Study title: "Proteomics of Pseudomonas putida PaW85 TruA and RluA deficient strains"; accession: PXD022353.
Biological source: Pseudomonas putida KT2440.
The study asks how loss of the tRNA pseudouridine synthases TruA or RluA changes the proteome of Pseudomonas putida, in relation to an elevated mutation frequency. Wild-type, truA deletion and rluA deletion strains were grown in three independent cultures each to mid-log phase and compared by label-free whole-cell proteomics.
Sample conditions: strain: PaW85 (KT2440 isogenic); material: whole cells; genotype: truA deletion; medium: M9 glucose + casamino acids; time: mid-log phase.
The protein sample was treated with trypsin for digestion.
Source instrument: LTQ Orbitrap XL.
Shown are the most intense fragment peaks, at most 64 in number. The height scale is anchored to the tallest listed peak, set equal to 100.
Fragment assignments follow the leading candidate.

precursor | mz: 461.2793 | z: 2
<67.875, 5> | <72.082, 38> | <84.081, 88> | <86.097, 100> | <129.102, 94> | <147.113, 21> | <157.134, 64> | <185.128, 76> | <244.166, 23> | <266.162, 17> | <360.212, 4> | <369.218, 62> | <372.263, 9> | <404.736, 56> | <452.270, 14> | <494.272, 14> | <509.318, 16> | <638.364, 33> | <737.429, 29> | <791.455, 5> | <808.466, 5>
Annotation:
72.082: V immonium
84.081: K-NH3 immonium
86.097: L/I immonium
129.102: y(1)-H2O
147.113: y(1)
157.134: a(2)
185.128: b(2)
244.166: y(2)
266.162: internal-HK
360.212: y(6)-H2O 2+
369.218: y(6) 2+
372.263: y(3)
404.736: y(7) 2+
452.270: prec-H2O 2+
494.272: internal-VEHK
509.318: y(4)
638.364: y(5)
737.429: y(6)
808.466: y(7)
Candidate: LAVEHKPK
Confidence: almost certain, 99%
Close rivals: -
Modified residues: none
Formula: C42H72N12O11
Calculated monoisotopic mass: 920.5444 Da
Observed mass: 920.544 Da
Order taken from the database: none